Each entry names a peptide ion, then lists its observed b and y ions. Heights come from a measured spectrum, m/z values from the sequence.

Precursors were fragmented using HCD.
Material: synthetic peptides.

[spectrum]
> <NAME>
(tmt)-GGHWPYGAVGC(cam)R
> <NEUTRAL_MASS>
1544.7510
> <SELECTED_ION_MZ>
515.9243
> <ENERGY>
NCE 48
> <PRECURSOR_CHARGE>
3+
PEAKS
175.119(0.260) y1
241.140(0.080) b3++
287.192(0.220) b1
334.179(0.080) b4++
335.150(0.030) y2
344.213(1.000) b2
382.706(0.030) b5++
392.171(0.100) y3
481.272(0.910) b3
491.239(0.070) y4
562.277(0.070) y5
619.298(0.370) y6
667.351(0.030) b4
782.361(0.240) y7
879.414(0.140) y8

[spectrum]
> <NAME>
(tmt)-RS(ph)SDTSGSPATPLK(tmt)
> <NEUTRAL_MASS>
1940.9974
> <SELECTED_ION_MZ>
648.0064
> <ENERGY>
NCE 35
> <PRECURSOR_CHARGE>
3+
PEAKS
277.138(0.020) b2++
293.710(0.200) y3++
344.234(0.060) y4++
376.276(0.430) y1
378.168(0.150) b4++
386.271(0.030) b1
428.279(0.030) y6++
428.692(0.020) b5++
489.360(0.180) y2
500.719(0.030) b7++
544.235(0.110) b8++
586.413(1.000) y3
592.761(0.050) b9++
628.279(0.150) b10++
678.803(0.020) b11++
687.460(0.170) y4
755.329(0.020) b4
758.497(0.080) y5
855.550(0.110) y6
1087.462(0.020) b8

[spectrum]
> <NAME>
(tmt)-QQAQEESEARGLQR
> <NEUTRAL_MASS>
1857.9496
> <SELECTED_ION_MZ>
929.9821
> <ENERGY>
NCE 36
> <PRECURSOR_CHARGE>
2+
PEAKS
175.119(1.000) y1
358.229(1.000) b1
473.283(0.539) y4
486.287(0.723) b2
557.324(0.508) b3
685.383(0.369) b4
687.342(0.215) y12++
693.844(0.200) b10++
700.421(0.523) y6
814.426(0.646) b5
842.926(0.461) b13++
916.496(0.338) y8
943.468(0.584) b6
1030.500(0.308) b7
1045.538(0.123) y9
1159.543(0.615) b8
1230.580(0.154) b9
1386.681(0.154) b10
1684.845(0.169) b13

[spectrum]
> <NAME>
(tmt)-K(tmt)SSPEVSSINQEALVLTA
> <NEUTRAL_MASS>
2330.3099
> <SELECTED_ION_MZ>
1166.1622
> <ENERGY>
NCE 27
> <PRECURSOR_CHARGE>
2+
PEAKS
304.187(0.010) y3
587.428(0.010) b1
687.406(0.030) b9++
744.427(0.030) b10++
761.492(0.020) b3
808.456(0.100) b11++
872.978(0.290) b12++
908.496(0.710) b13++
965.038(0.990) b14++
1014.573(1.000) b15++
1071.115(0.350) b16++
1071.604(0.290) y10
1086.656(0.040) b6
1121.638(0.160) b17++
1173.688(0.020) b7
1260.720(0.010) b8
1373.804(0.040) b9
1487.847(0.010) b10

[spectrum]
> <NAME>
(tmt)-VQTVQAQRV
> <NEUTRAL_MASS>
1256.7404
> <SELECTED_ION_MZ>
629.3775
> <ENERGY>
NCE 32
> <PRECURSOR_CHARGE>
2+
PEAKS
118.086(0.020) y1
274.187(0.080) y2
329.239(0.980) b1
402.246(0.080) y3
457.297(0.350) b2
473.283(0.100) y4
558.345(0.360) b3
570.838(1.000) b8++
601.342(0.200) y5
657.413(0.590) b4
700.410(0.160) y6
785.472(0.480) b5
801.458(0.260) y7
856.509(0.310) b6
929.516(0.690) y8
984.568(0.140) b7

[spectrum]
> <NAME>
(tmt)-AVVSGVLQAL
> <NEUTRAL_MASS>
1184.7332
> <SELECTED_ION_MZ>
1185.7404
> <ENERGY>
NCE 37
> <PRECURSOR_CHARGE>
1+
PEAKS
132.102(0.020) y1
301.207(0.720) b1
331.198(0.010) y3
400.276(1.000) b2
499.344(0.550) b3
586.376(0.340) b4
643.398(0.810) b5
742.466(0.490) b6
855.550(0.180) b7
983.609(0.080) b8
1054.646(0.010) b9

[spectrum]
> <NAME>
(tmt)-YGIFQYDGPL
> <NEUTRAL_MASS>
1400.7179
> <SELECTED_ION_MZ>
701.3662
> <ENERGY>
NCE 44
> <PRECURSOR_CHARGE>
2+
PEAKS
132.102(0.020) y1
229.155(1.000) y2
286.176(0.140) y3
393.234(0.260) b1
450.255(0.770) b2
563.339(0.970) b3
710.407(0.460) b4
838.466(0.300) b5
1001.529(0.020) b6
1116.556(0.100) b7
1173.578(0.020) b8

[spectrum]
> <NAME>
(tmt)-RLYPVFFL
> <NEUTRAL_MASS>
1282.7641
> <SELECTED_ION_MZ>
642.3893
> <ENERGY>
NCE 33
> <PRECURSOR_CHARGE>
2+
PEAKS
132.102(0.050) y1
279.170(0.350) y2
380.239(0.090) b4++
386.271(0.050) b1
426.239(0.040) y3
429.774(0.400) b5++
503.308(1.000) b6++
576.842(0.740) b7++
662.419(0.120) b3
785.423(0.020) y6
858.540(0.300) b5
1005.608(0.390) b6
1152.677(0.040) b7

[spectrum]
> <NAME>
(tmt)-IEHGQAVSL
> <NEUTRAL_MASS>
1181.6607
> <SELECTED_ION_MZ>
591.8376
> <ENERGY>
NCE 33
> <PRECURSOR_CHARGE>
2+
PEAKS
110.071(0.020) immonium H
132.102(0.020) y1
219.134(0.080) y2
318.202(0.010) y3
333.692(0.050) b4++
343.254(0.020) b1
397.722(0.810) b5++
433.240(1.000) b6++
472.297(0.060) b2
482.774(0.160) b7++
526.290(0.080) b8++
574.320(0.010) y6
609.356(0.090) b3
666.377(0.070) b4
794.436(0.050) b5
865.473(0.060) b6
964.541(0.020) b7